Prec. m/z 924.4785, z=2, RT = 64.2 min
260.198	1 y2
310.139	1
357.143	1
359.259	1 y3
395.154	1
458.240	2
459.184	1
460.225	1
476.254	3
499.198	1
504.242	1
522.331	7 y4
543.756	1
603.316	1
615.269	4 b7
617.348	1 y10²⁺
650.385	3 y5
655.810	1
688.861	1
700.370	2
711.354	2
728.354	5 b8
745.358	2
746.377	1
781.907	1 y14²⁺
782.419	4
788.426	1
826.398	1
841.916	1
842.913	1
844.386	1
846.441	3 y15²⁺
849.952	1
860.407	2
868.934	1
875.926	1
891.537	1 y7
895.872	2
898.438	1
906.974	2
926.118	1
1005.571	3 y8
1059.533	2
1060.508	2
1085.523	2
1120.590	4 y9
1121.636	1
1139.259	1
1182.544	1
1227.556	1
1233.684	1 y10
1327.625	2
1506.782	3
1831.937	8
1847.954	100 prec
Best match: VGEGSGQLDNQLQYVIK
Assignment confidence: 99%
Could also be: none in contention
Chemical formula: C80H130N22O28; Calculated mass: 1846.9425 Da; Matched intensity: 66%; Backbone bonds with an ion: 10 of 16; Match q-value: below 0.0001; Neutral mass: 1846.942 Da; Stretches of unproven order: V1-G2, G4-Q7, Q11-L12, I16-K17

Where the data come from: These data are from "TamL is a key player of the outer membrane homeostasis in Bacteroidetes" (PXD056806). Taxon: Flavobacterium johnsoniae. Conditions of this sample: medium: CYE medium. The proteins had been digested by trypsin. Instrument: timsTOF Pro.